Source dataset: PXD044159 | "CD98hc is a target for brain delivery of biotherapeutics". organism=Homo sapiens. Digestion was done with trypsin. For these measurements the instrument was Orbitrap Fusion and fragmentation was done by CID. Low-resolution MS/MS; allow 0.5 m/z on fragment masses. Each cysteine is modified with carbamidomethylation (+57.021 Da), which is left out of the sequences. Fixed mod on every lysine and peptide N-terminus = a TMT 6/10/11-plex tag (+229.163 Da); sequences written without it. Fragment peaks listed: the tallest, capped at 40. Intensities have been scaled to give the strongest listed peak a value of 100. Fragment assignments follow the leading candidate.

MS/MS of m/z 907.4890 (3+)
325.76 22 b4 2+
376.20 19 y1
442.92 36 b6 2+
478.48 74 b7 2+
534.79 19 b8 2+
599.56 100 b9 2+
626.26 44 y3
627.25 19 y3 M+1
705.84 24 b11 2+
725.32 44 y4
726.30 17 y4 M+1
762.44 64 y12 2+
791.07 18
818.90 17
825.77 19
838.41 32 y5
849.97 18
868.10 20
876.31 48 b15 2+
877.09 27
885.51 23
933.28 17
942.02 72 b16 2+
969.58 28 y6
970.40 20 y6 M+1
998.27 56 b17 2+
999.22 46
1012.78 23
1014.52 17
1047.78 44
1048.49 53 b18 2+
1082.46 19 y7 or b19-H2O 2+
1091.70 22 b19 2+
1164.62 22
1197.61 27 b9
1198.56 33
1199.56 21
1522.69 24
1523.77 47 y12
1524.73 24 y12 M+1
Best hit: SVPHYAAIEPDGN[+0.9840]GLMIVSYK 0.65
Observed mass: 2719.445 Da